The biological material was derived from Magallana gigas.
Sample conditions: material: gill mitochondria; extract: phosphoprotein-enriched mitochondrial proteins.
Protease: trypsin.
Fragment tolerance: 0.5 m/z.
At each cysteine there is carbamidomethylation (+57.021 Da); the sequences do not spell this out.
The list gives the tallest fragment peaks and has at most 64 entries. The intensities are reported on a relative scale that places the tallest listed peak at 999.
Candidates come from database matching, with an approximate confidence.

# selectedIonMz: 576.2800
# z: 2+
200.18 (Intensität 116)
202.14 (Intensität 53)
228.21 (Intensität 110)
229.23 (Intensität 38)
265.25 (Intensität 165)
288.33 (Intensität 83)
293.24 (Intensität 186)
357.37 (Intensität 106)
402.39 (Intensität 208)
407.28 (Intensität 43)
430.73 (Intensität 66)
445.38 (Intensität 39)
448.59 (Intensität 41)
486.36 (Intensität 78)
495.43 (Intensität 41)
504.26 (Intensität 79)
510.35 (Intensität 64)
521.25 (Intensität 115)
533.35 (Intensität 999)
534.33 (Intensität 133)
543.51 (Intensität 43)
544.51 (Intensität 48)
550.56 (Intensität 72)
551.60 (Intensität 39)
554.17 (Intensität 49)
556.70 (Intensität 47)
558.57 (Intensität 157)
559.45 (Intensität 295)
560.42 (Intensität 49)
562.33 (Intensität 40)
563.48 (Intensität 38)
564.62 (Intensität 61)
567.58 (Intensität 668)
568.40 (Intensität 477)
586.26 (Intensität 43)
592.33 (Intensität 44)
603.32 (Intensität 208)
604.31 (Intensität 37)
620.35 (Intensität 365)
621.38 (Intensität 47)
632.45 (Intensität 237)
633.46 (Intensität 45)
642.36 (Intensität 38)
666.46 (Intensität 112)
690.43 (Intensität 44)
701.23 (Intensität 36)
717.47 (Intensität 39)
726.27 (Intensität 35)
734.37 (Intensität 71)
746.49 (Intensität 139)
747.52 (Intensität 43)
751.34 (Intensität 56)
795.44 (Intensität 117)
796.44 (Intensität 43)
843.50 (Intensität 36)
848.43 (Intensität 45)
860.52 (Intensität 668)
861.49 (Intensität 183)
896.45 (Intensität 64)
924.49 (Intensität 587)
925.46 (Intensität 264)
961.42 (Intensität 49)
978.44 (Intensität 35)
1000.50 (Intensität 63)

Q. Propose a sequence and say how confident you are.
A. NIEEGVEAYK
P(correct): 85%
Other candidates: none of these (15%)

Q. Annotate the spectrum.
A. a2 = 200.18, b2 = 228.21, y2-NH3 = 293.24, b3 = 357.37, b4 = 486.36, y4 = 510.35, prec-H2O++ = 567.58, y5-NH3 = 592.33, b6 = 642.36, y6 = 666.46, y7 = 795.44, y7 iso1 = 796.44, y8 = 924.49, y8 iso1 = 925.46

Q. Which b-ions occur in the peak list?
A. b2, b3, b4 and b6.

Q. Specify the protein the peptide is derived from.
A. B box-type domain-containing protein (A0A8W8JAE1), residues 162 to 171 (shared; other genes: 2).